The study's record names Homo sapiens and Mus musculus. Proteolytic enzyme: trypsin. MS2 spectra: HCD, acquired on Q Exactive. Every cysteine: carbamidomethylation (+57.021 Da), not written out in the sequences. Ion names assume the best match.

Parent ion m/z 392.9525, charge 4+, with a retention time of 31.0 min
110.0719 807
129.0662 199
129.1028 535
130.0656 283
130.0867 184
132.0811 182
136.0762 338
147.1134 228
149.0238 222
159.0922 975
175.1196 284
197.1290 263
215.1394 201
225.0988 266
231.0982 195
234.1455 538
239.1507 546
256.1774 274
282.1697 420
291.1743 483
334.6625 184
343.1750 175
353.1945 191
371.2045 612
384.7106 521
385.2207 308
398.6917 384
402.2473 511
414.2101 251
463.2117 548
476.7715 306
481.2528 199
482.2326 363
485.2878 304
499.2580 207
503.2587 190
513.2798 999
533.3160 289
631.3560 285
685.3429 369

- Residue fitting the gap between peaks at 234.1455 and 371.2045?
  Difference 137.0590, in line with histidine (H) (residue mass 137.0589).

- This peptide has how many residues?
  Its length is 12 residues.

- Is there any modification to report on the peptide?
  None to report.

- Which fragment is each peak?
  147.1134 = y1 +K; 234.1455 = y2 +S; 371.2045 = y3 +H; 685.3429 = y5 +WQ; 343.1750 = y5++; 256.1774 = b2 +VR; 385.2207 = b3 +E; 513.2798 = b4 +Q; 129.1028 = y1-H2O; 130.0867 = y1-NH3; 353.1945 = y3-H2O; 481.2528 = y4-H2O; 482.2326 = y4-NH3; 334.6625 = y5-NH3++; 398.6917 = y6-H2O++; 463.2117 = y7-H2O++; 239.1507 = b2-NH3; 485.2878 = a4; 225.0988 = int(HS); 414.2101 = int(REQ); 110.0719 = H immonium; 159.0922 = W immonium

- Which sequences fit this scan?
  VREQLEEWQHSK
Est. probability: 99%
Runners-up: none

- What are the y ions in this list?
  y1, y2, y3 and y5.

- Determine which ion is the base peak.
  m/z 513.2798 = b4; the first 4 residues (VREQ), charge 1+.